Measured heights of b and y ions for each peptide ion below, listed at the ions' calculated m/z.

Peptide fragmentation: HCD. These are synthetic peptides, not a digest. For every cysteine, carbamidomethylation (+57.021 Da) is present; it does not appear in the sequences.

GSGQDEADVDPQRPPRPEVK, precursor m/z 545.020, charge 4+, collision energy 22
677.656/100.0 "b19+++"; 616.646/76.7 "y16+++"; 678.340/62.3 "y18+++"; 401.903/55.0 "y10+++"
578.304/53.9 "y15+++"; 602.352/50.6 "y10++"; 644.633/47.3 "b18+++"; 246.181/45.4 "y2+"
802.431/38.9 "y14++"; 473.269/38.0 "y12+++"; 145.061/28.9 "b2+"; 766.913/28.4 "y13++"
659.865/22.2 "y11++"; 709.399/19.9 "y12++"; 866.952/15.6 "y15++"; 659.333/14.8 "y17+++"
511.611/14.2 "y13+++"; 707.350/10.8 "y19+++"; 775.348/10.7 "b15++"; 924.466/7.0 "y16++"
330.141/6.8 "b4+"; 147.113/6.1 "y1+"

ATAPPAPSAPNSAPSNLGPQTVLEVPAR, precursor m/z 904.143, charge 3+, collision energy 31
343.209/100.0 "y3+"; 1166.653/92.1 "y11+"; 684.404/67.8 "y6+"; 1109.631/55.0 "y10+"
442.277/51.7 "y4+"; 884.520/43.8 "y8+"; 571.320/42.0 "y5+"; 509.272/29.7 "b6+"
175.119/28.7 "y1+"; 783.472/27.5 "y7+"; 764.394/27.4 "b9+"; 1133.559/21.8 "b13+"
1577.865/15.8 "y15+"; 555.319/15.7 "y10++"; 789.436/6.6 "y15++"; 1279.737/6.2 "y12+"
1012.579/5.4 "y9+"

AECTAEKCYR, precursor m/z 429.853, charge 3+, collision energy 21
544.237/100.0 "y8++"; 608.758/25.5 "y9++"; 201.087/14.2 "b2+"; 464.221/7.1 "y7++"
498.213/4.0 "y3+"; 175.119/1.1 "y1+"

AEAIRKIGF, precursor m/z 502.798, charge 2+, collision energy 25
402.758/100.0 "y7++"; 804.509/65.3 "y7+"; 391.748/60.7 "b7++"; 201.087/41.8 "b2+"
669.404/32.2 "b6+"; 467.279/28.2 "y8++"; 782.488/24.3 "b7+"; 223.108/23.4 "y2+"
420.259/18.5 "b8++"; 620.388/16.2 "y5+"; 733.472/14.9 "y6+"; 166.086/14.2 "y1+"
272.124/14.2 "b3+"; 541.309/6.7 "b5+"; 336.192/5.8 "y3+"; 367.240/5.1 "y6++"
933.552/3.5 "y8+"; 464.287/3.3 "y4+"

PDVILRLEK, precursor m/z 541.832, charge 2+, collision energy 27
213.087/100.0 "b2+"; 771.509/82.5 "y6+"; 870.577/78.6 "y7+"; 985.604/71.8 "y8+"
312.155/66.4 "b3+"; 658.425/64.0 "y5+"; 435.792/62.8 "y7++"; 936.551/47.7 "b8+"
147.113/29.0 "y1+"; 468.779/23.9 "b8++"; 545.341/23.7 "y4+"; 493.306/18.7 "y8++"
425.239/16.1 "b4+"; 807.509/12.1 "b7+"; 694.425/11.3 "b6+"; 389.239/8.9 "y3+"
276.155/5.4 "y2+"; 538.324/4.8 "b5+"; 347.716/3.6 "b6++"; 404.258/1.4 "b7++"

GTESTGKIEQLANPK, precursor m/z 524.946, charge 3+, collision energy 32
643.359/100.0 "y12++"; 244.166/69.2 "y2+"; 707.880/68.8 "y13++"; 799.431/47.1 "y7+"
912.515/45.1 "y8+"; 599.843/41.8 "y11++"; 429.246/39.6 "y4+"; 549.319/38.9 "y10++"
159.076/36.5 "b2+"; 542.330/33.9 "y5+"; 670.388/28.7 "y6+"; 358.208/21.5 "y3+"
520.809/11.2 "y9++"; 147.113/10.4 "y1+"; 1097.631/7.1 "y10+"; 774.399/3.4 "b8+"
903.442/3.2 "b9+"; 288.119/3.2 "b3+"; 1040.610/1.7 "y9+"; 375.151/1.6 "b4+"
271.668/1.2 "y5++"; 661.315/1.1 "b7+"

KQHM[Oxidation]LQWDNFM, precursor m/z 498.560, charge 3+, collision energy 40
150.058/100.0 "y1+"; 391.703/26.0 "b6++"; 782.398/17.1 "b6+"; 394.220/17.0 "b3+"
542.256/15.9 "b8++"; 297.127/12.8 "y2+"; 654.339/12.1 "b5+"; 541.255/9.3 "b4+"
257.161/8.0 "b2+"; 327.673/6.3 "b5++"; 484.742/6.1 "b7++"; 271.131/5.9 "b4++"
599.277/5.1 "b9++"

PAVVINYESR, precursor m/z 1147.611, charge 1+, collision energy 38
268.166/100.0 "b3+"; 169.097/64.0 "b2+"; 367.234/47.2 "b4+"; 262.151/25.4 "y2+"
175.119/16.5 "y1+"; 391.194/6.5 "y3+"; 480.318/6.0 "b5+"; 554.257/5.6 "y4+"
668.300/4.0 "y5+"; 594.361/3.2 "b6+"; 781.384/2.6 "y6+"; 757.424/1.8 "b7+"
880.452/1.6 "y7+"; 886.467/1.3 "b8+"; 1050.558/1.0 "y9+"

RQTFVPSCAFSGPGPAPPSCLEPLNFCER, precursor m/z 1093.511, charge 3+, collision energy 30
809.871/100.0 "y13++"; 935.440/48.4 "y7+"; 632.352/47.7 "b5+"; 1618.735/43.9 "y13+"
1660.790/18.3 "b16+"; 1338.626/16.7 "b12+"; 1064.483/12.6 "y8+"; 1521.682/12.0 "y12+"
175.119/11.8 "y1+"; 761.345/11.2 "y12++"; 1492.700/10.3 "b14+"; 1177.567/10.3 "y9+"
725.304/10.1 "y5+"; 970.953/9.6 "y17++"; 533.283/8.2 "b4+"; 1194.572/7.9 "b10+"
1281.604/6.9 "b11+"; 1047.504/6.9 "b9+"; 976.467/6.4 "b8+"; 611.261/5.5 "y4+"

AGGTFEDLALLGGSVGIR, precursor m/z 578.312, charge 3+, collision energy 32
645.368/100.0 "y7+"; 758.452/28.7 "y8+"; 588.346/15.2 "y6+"; 862.394/15.1 "b9+"
871.536/7.3 "y9+"; 791.357/6.8 "b8+"; 975.478/6.0 "b10+"; 345.224/5.9 "y3+"
678.273/5.2 "b7+"; 129.066/4.6 "b2+"; 175.119/3.4 "y1+"; 942.573/2.5 "y10+"
287.135/2.3 "b4+"; 379.730/2.2 "y8++"; 563.246/1.7 "b6+"; 186.087/1.6 "b3+"
531.325/1.4 "y5+"; 434.203/1.0 "b5+"; 831.446/0.7 "y17++"; 444.293/0.6 "y4+"
288.203/0.5 "y2+"; 1170.684/0.4 "y12+"; 1055.657/0.4 "y11+"

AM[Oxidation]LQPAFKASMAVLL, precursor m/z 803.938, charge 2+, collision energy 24
681.849/100.0 "b13++"; 632.315/90.4 "b12++"; 460.222/66.4 "b4+"; 245.186/59.6 "y2+"
738.391/58.1 "b14++"; 1147.654/57.3 "y11+"; 1362.691/51.1 "b13+"; 903.476/41.2 "b8+"
219.080/36.6 "b2+"; 332.164/36.5 "b3+"; 1263.622/25.8 "b12+"; 596.796/17.2 "b11++"
132.102/15.8 "y1+"; 531.276/9.0 "b10++"; 628.312/9.0 "b6+"

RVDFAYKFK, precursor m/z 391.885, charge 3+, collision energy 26
371.204/100.0 "b3+"; 518.272/82.2 "b4+"; 585.340/60.3 "y4+"; 589.309/32.0 "b5+"
294.181/30.2 "y2+"; 656.377/24.8 "y5+"; 422.276/21.1 "y3+"; 402.226/16.1 "y6++"
752.373/14.5 "b6+"; 293.173/12.1 "y4++"; 328.692/7.9 "y5++"; 147.113/7.8 "y1+"
256.177/5.7 "b2+"; 514.272/4.6 "b8++"; 880.468/2.0 "b7+"; 211.642/1.4 "y3++"

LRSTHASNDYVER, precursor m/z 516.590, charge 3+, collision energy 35
298.169/100.0 "b5++"; 175.119/78.8 "y1+"; 882.395/61.8 "y7+"; 491.739/58.4 "b9++"
566.293/54.1 "y4+"; 377.204/49.5 "b7++"; 681.320/44.6 "y5+"; 795.363/41.7 "y6+"
595.331/30.9 "b5+"; 573.270/30.6 "b10++"; 458.272/26.8 "b4+"; 434.225/24.6 "b8++"
403.230/22.5 "y3+"; 333.688/20.6 "b6++"; 304.162/17.2 "y2+"